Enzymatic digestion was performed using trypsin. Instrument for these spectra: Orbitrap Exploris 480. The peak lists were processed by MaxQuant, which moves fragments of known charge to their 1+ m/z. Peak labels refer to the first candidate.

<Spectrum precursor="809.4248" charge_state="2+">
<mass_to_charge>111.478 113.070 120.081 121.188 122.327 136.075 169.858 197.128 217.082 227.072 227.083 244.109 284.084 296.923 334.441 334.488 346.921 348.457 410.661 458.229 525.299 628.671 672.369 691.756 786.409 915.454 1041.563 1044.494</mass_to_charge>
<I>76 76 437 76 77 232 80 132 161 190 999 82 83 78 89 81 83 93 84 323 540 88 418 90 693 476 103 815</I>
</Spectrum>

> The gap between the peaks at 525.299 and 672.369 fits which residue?
For a gap of 147.070, the match is phenylalanine (F), with residue mass 147.068.

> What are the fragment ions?
mz,ion
525.299,b2
672.369,b3
786.409,b4
915.454,b5
1044.494,b6
217.082,internal SE
120.081,imm. F
136.075,imm. Y

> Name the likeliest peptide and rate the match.
1. (tmtpro)-GYFNEELSEIL (prob. 90%)

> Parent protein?
Desmoplakin (Dsp, F1LMV6), residues 2402 to 2412.

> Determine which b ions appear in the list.
b2, b3, b4, b5 and b6.